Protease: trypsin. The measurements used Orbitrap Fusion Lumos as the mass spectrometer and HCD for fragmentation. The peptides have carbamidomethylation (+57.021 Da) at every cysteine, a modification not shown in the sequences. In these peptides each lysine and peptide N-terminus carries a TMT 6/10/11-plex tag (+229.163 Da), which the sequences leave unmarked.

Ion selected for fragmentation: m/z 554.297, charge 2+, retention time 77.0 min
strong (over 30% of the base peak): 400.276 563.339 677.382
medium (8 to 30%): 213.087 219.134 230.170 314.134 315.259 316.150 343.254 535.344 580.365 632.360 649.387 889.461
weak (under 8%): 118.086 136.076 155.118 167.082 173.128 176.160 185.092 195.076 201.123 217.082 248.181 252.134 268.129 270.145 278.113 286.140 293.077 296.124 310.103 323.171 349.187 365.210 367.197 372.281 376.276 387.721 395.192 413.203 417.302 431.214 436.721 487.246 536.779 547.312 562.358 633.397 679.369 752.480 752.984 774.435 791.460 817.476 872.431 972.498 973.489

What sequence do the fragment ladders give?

In neutral form, the 2+ precursor at m/z 554.297 has a mass of 1106.579 Da.

y series from the C-terminal end, starting value H2O + H+ (19.018):
y1 118.086: +99.068 = V
y2 219.134: +101.048 = T
y4 431.214: +212.080 = possibly D + P (order not shown)
Difference between MH+ and the last y ion: 676.37 = a gap that this step does not resolve

Here is the b series, read from the N-terminus and starting from a proton (1.007):
b1 343.254: +342.247 = L/I with the terminal +229.16
b2 400.276: +57.022 = G
b3 563.339: +163.063 = Y
b4 677.382: +114.043 = N
b5 774.435: +97.053 = P
b6 889.461: +115.026 = D
Remaining mass between the last b ion and MH+ - H2O: 200.12 = possibly L/I + S, or T + V (order not shown)

IGYNPDTV matches; calculated mass 1106.581 Da. Note that the steps do not separate L from I.

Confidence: very high
Peak assignments:
677.382 b4
563.339 b3
400.276 b2
213.087 internal PD
649.387 a4
535.344 a3
889.461 b6
230.170 cleaved tag
343.254 b1
219.134 y2
314.134 internal PDT
315.259 a1
316.150 y3-H2O
185.092 internal PD-CO
217.082 internal DT
413.203 y4-H2O
201.123 y2-H2O
296.124 internal PDT-H2O
136.076 imm. Y
774.435 b5
431.214 y4
972.498 b7-H2O
872.431 b6-NH3
278.113 internal YN
118.086 y1
372.281 a2
973.489 b7-NH3